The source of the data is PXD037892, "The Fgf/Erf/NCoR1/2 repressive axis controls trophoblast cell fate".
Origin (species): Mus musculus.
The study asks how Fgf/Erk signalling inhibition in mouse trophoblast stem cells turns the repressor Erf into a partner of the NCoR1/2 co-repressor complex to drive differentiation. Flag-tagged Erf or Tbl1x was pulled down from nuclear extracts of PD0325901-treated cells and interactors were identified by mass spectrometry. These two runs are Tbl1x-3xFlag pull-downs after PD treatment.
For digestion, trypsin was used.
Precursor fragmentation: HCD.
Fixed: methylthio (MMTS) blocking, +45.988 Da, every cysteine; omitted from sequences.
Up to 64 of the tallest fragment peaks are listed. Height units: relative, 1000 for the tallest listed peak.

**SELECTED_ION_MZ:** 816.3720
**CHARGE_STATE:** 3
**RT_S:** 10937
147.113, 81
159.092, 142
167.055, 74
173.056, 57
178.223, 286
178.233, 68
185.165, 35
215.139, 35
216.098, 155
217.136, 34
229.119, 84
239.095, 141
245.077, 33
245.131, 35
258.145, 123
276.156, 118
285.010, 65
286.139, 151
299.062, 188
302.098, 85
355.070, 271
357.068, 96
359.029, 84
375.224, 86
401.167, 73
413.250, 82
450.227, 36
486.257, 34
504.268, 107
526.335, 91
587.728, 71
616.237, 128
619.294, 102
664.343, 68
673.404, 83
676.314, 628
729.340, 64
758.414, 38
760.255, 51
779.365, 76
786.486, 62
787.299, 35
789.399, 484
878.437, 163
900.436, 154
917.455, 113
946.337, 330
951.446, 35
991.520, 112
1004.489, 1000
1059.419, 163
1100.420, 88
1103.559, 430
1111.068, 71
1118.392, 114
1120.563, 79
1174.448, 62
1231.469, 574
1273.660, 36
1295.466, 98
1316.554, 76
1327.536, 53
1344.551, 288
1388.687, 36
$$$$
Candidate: WNHDCLMIDGLVSQLGDEVEK, probability 99%
Molecular formula: C104H163N27O35S3 | Error: -1.0 ppm | Backbone bonds with an ion: 14 of 20 | Taxon: Mus musculus | Neutral mass: 2446.094 Da | Residues whose order the peaks leave open: W1-M7
Fragment assignments: y9 1004.489 | y6 676.314 | b10 1231.469 | y7 789.399 | y10 1103.559 | b7 946.337 | b11 1344.551 | b8 1059.419 | internal SQ 216.098 | y8-17 900.436 | internal IDG 286.139 | W immonium 159.092 | b10^2 616.237 | y2-18 258.145 | y2 276.156 | y8 917.455 | y4 504.268 | y5 619.294 | y3 375.224 | internal GDE 302.098 | internal ID 229.119 | y1 147.113 | a11 1316.554 | internal GDEV 401.167 | b9^2 587.728 | b9 1174.448 | internal DG 173.056 | b11-17 1327.536 | y8-18^2 450.227 | y12 1273.660 | y13 1388.687 | internal LM 245.131 | y4-18 486.257 | internal LM-28 217.136 | internal DE 245.077